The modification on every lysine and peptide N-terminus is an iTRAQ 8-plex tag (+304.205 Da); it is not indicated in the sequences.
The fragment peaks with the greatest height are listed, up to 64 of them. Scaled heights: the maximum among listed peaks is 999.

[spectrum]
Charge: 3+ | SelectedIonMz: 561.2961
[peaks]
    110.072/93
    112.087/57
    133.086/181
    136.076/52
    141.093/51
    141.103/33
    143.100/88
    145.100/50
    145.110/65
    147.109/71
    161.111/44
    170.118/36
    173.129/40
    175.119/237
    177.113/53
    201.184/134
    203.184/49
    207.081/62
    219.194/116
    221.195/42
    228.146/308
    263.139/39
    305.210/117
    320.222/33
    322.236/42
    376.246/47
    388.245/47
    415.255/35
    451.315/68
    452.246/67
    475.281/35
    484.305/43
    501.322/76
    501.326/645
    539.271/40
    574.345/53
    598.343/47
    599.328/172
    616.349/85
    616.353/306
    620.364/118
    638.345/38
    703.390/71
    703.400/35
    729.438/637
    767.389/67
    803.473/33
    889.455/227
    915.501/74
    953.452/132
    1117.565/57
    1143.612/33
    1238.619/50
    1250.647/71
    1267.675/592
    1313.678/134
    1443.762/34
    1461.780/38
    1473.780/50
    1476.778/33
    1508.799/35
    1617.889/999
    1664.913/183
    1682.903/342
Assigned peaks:
175.119 y1
501.326 y4
616.353 y5
729.438 y6
915.501 y8
1143.612 y10
452.246 b1
638.345 b3
767.389 b4
953.452 b6
599.328 y5-NH3
475.281 b2-CH4SO
703.390 b4-CH4SO
889.455 b6-CH4SO
1117.565 b8-CH4SO
112.087 immonium R-NH3
305.210 tag ion
Candidates:
1. M(ox)SVEADIN(deam)GLRR	99%
Mods: oxidation on M1 and deamidation on N8
Mass error: -6.4 ppm
Bonds covered: 8 of 11
Observed mass: 1680.866 Da
Residues whose order the peaks leave open: A5-D6, G9-R11

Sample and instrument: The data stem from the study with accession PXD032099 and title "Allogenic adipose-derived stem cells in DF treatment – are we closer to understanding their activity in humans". The sample derives from Homo sapiens. A non-randomized clinical trial compared topical allogeneic adipose-derived stem cells in fibrin gel with fibrin gel alone for neuropathic diabetic foot ulcers. Wound scrapings from a subset of patients in each group were collected before (day 0) and one week after (day 7) application and profiled by iTRAQ proteomics to find proteins linked to healing. Sample details: material: wound scraping; clinical group: neuropathic diabetic foot ulcer. Proteolysis: trypsin. Spectrometer: Q Exactive. Note that fragments of known charge are reported as if singly charged.